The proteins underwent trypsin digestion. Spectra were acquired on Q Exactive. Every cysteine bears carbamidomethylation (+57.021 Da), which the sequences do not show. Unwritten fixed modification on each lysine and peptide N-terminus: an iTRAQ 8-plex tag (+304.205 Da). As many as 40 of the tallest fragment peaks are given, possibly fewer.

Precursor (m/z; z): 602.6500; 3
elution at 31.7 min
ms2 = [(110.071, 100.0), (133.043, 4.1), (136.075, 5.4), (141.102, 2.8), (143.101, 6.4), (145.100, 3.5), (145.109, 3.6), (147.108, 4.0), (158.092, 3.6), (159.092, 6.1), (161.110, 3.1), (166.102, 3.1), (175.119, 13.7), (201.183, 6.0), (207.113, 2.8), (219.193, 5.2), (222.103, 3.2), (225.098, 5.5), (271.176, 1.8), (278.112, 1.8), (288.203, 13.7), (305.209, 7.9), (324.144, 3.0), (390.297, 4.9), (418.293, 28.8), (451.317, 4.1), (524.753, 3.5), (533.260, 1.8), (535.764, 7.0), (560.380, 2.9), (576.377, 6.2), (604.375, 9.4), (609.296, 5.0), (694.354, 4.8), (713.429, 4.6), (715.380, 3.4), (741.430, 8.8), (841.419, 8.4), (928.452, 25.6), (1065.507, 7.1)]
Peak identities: y1 at 175.12 | y2 at 288.20 | y5 at 694.35 | y6 at 841.42 | y7 at 928.45 | y8 at 1065.51 | y8²⁺ at 533.26 | b1 at 418.29 | b2 at 604.38 | b3 at 741.43 | y1-NH3 at 158.09 | y2-NH3 at 271.18 | a1 at 390.30 | a2 at 576.38 | int HS at 225.10 | int YN at 278.11 | int WH at 324.14 | imm H at 110.07 | imm Y at 136.08 | imm W at 159.09
First choice: IWHHSFYNELR - confident, 99%
Chemical formula: C78[13C]7H120N23[15N]O20
Calculated mass: 1804.9316 Da
Mass error: -1.9 ppm
Bond coverage: 8 of 10
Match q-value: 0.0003
Order taken from the database: Y7-E9